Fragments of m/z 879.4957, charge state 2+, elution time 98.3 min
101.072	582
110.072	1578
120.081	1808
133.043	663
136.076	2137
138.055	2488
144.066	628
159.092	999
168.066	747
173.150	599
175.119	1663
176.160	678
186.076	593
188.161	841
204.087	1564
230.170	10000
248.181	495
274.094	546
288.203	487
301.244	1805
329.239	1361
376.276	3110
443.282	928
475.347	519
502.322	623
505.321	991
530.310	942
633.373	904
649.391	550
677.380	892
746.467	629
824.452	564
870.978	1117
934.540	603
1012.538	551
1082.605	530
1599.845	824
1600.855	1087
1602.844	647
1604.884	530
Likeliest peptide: [+229.1629]-VNSFFSTLQEK[+229.1629]
Chance of being right: 0.99
Modified residues: a TMT 6/10/11-plex tag on the N-terminus and a TMT 6/10/11-plex tag on K11 | Mass error: +0.2 ppm | From protein: Apolipoprotein A-IV (APOA4, E2RE76) | Organism: Canis lupus | Order taken from the database: S6-T7
Peak assignments: y1 (376.276), y2 (505.321), y3 (633.373), y4 (746.467), y6 (934.540), b1 (329.239), b2 (443.282), b3 (530.310), b4 (677.380), b5 (824.452), b7 (1012.538), a1 (301.244), a3 (502.322), a4 (649.391), parent-NH3^2+ (870.978), imm. Q (101.072), imm. F (120.081), tag ion (230.170)

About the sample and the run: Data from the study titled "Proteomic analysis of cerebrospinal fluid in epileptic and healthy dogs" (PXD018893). Taxonomy: Canis lupus familiaris. Enzymatic digestion was performed using trypsin. Acquisition instrument: Q Exactive Plus.